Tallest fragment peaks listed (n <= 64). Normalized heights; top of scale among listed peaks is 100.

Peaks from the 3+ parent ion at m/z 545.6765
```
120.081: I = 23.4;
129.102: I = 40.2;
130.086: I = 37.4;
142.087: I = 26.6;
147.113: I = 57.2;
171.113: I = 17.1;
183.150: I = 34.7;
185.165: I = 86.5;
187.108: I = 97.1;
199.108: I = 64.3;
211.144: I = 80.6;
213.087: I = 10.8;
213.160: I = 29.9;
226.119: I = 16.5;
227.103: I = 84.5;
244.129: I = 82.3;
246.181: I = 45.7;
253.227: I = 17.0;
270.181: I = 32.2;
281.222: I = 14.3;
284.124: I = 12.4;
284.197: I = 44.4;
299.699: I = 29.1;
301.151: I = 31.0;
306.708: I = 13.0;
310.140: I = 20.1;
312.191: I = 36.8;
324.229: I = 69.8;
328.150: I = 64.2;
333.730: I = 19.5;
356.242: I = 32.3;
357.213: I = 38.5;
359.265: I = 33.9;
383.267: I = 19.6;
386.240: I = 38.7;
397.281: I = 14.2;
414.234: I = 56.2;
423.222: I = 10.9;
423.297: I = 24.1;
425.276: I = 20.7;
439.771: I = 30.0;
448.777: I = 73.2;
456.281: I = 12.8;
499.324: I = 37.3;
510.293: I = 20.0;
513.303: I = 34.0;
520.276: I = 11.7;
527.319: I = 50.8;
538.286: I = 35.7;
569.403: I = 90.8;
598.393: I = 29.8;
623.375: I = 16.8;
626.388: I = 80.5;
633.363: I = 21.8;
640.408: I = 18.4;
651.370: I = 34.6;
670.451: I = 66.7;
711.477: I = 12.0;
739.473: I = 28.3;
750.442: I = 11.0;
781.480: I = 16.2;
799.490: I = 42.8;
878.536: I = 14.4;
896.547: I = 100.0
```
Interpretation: VLGK[Carboxymethyl]GLLPETPLIVK
Confidence in the match: moderate, 75%
Other contenders: none close
Explained peaks:
```
120.081: I = 23.4 n/a;
129.102: I = 40.2 y1-H2O;
130.086: I = 37.4 y1-NH3;
142.087: I = 26.6 n/a;
147.113: I = 57.2 y1;
171.113: I = 17.1 n/a;
183.150: I = 34.7 n/a;
185.165: I = 86.5 a2;
187.108: I = 97.1 n/a;
199.108: I = 64.3 n/a;
211.144: I = 80.6 n/a;
213.087: I = 10.8 n/a;
213.160: I = 29.9 b2;
226.119: I = 16.5 n/a;
227.103: I = 84.5 n/a;
244.129: I = 82.3 n/a;
246.181: I = 45.7 y2;
253.227: I = 17.0 n/a;
270.181: I = 32.2 b3;
281.222: I = 14.3 n/a;
284.124: I = 12.4 n/a;
284.197: I = 44.4 int GLL;
299.699: I = 29.1 n/a;
301.151: I = 31.0 int GK[Carboxymethyl]G;
306.708: I = 13.0 n/a;
310.140: I = 20.1 int PET-H2O;
312.191: I = 36.8 int TPL;
324.229: I = 69.8 int LLP;
328.150: I = 64.2 int PET;
333.730: I = 19.5 n/a;
356.242: I = 32.3 n/a;
357.213: I = 38.5 int LGK[Carboxymethyl];
359.265: I = 33.9 y3;
383.267: I = 19.6 n/a;
386.240: I = 38.7 n/a;
397.281: I = 14.2 n/a;
414.234: I = 56.2 int LGK[Carboxymethyl]G;
423.222: I = 10.9 n/a;
423.297: I = 24.1 int PLIV;
425.276: I = 20.7 int TPLI;
439.771: I = 30.0 y8-H2O++;
448.777: I = 73.2 y8++;
456.281: I = 12.8 b4;
499.324: I = 37.3 n/a;
510.293: I = 20.0 n/a;
513.303: I = 34.0 b5;
520.276: I = 11.7 n/a;
527.319: I = 50.8 n/a;
538.286: I = 35.7 int PETPL;
569.403: I = 90.8 y5;
598.393: I = 29.8 a6;
623.375: I = 16.8 n/a;
626.388: I = 80.5 b6;
633.363: I = 21.8 n/a;
640.408: I = 18.4 n/a;
651.370: I = 34.6 int PETPLI;
670.451: I = 66.7 y6;
711.477: I = 12.0 a7;
739.473: I = 28.3 b7;
750.442: I = 11.0 n/a;
781.480: I = 16.2 y7-H2O;
799.490: I = 42.8 y7;
878.536: I = 14.4 y8-H2O;
896.547: I = 100.0 y8
```

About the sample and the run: The study's record names Caenorhabditis elegans and Homo sapiens. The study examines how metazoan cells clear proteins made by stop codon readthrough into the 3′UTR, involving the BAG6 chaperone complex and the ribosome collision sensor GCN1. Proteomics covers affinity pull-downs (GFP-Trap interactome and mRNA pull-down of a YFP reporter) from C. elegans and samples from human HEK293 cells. The proteins underwent trypsin digestion. Tandem mass spectra were obtained on Q Exactive HF by means of HCD fragmentation.